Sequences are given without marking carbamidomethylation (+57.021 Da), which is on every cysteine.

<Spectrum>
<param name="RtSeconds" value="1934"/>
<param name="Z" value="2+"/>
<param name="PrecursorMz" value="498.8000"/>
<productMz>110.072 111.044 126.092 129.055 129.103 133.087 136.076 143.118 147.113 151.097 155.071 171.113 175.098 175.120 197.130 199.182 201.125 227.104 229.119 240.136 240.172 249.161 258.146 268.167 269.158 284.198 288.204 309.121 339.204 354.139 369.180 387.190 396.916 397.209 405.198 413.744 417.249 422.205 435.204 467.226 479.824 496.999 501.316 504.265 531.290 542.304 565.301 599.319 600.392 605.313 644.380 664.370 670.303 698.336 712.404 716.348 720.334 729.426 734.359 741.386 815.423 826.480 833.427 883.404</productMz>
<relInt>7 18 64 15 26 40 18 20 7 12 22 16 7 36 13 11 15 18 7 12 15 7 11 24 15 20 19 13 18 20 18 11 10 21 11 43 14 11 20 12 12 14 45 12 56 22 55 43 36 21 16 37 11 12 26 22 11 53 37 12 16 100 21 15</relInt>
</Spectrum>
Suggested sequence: (ac)-KPEVGGVIR [0.90]
Modifications: acetylation on the N-terminus; Elemental formula: C44H77N13O13; Intensity explained: 29%; Cleavages seen: 6 of 8; From protein: Large ribosomal subunit protein uL11m (MRPL11, Q9Y3B7); Precursor neutral mass: 995.585 Da; Residues the ladder does not order: G5-V7
Matched peaks: 143.118 is a1, 171.113 is b1, 175.120 is y1, 240.172 is a2, 268.167 is b2, 288.204 is y2, 397.209 is b3, 413.744 is y8++, 501.316 is y5, 712.404 is y7-NH3, 729.426 is y7, 826.480 is y8

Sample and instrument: Organism(s): Homo sapiens. The proteins had been digested by trypsin. Fragmentation mode: HCD.